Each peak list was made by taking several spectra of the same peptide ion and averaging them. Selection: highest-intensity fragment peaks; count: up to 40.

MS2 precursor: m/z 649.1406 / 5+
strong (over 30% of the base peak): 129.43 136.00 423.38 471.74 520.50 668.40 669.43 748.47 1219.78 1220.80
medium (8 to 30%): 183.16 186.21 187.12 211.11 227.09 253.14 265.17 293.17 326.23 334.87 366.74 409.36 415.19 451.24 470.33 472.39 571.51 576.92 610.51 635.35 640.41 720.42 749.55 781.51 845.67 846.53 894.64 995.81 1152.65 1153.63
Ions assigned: 470.33 (y4) | 571.51 (y5) | 668.40 (y6) | 334.87 (y6++) | 781.51 (y7) | 894.64 (y8) | 1219.78 (y11) | 610.51 (y11++) | 846.53 (y16++) | 293.17 (b2) | 635.35 (b5) | 748.47 (b6) | 423.38 (b7++) | 471.74 (b8++) | 520.50 (b9++) | 1152.65 (b10) | 576.92 (b10++) | 265.17 (a2) | 451.24 (a4) | 720.42 (a6) | 136.00 (imm Y) | 669.43 (y6 13C) | 749.55 (b6 13C) | 1153.63 (b10 13C) | 1220.80 (y11 13C)
Putative peptide: YEADRLPPPLVADLN[Deamidated]GDGKPEVLLPTHDAK
Certainty: confident
Lower-ranked matches: n/a
Theoretical neutral mass: 3240.6667 Da | Bond coverage: 14 of 29

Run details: The biological source of the sample is Zea mays. These are HCD spectra. Expect fragment mass errors of up to 0.5 m/z.